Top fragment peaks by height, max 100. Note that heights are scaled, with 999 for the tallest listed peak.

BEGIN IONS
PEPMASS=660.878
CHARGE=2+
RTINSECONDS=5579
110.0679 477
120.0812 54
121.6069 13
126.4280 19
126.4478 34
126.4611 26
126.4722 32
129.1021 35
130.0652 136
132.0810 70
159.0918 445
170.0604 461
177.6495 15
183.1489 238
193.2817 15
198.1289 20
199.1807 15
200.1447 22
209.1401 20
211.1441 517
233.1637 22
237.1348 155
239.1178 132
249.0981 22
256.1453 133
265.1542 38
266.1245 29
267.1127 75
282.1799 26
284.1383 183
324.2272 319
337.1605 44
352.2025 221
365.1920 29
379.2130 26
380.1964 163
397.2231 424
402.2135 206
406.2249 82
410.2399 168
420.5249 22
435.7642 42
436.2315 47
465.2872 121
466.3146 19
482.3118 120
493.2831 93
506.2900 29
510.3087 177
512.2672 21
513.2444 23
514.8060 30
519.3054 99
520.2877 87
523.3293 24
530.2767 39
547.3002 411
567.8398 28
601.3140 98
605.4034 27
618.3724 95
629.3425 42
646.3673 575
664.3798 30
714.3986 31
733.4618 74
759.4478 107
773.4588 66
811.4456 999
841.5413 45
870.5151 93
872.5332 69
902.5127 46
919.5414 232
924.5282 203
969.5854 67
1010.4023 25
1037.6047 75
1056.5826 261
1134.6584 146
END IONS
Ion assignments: [(811.4456, "y7"), (646.3673, "internal PLAQHV"), (211.1441, "internal PL"), (159.0918, "imm. W"), (397.2231, "b3"), (547.3002, "internal PLAQH"), (324.2272, "internal PLL"), (1056.5826, "b9"), (183.1489, "internal PL-CO"), (919.5414, "b8"), (402.2135, "y3"), (924.5282, "y8"), (284.1383, "b2"), (510.3087, "b4"), (410.2399, "internal PLAQ"), (237.1348, "internal HV"), (1134.6584, "y10"), (256.1453, "a2"), (482.3118, "a4"), (519.3054, "y9 2+"), (601.3140, "y5"), (520.2877, "b9-NH3 2+"), (406.2249, "y7 2+"), (1037.6047, "y9"), (773.4588, "b7-H2O"), (120.0812, "imm. F"), (436.2315, "internal AQHV"), (902.5127, "b8-NH3"), (337.1605, "internal AQH"), (530.2767, "y4"), (265.1542, "y2"), (714.3986, "y6"), (266.1245, "b2-H2O"), (365.1920, "internal QHV"), (567.8398, "y10 2+"), (605.4034, "internal PLLPLA"), (379.2130, "b3-H2O"), (282.1799, "internal PLA"), (513.2444, "y4-NH3"), (209.1401, "internal HV-CO")]
Sequences that fit:
* WPLLPLAQHVF (0.99)
PTMs: none
Chemical formula: C67H97N15O13
Theoretical neutral mass: 1319.7390 Da
Matched intensity: 69%
Bond coverage: 9 of 10
From protein: PCI domain-containing protein (SMACR_06143, A0A8S8ZEF2)
Organism: Sordaria macrospora
Observed mass: 1319.741 Da
Specificity: one end was not made by the enzyme
Stretches of unproven order: V10-F11

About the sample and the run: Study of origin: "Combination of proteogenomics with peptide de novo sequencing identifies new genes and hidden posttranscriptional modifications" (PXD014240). The sample derives from Sordaria macrospora. Experimental condition: strain: R19027 (wild type); genotype: wild type; genome: PRJNA391581; material: mycelium; time: 7 days; medium: BMM liquid medium; method: trypsin digestion, pH 8. Protease: trypsin.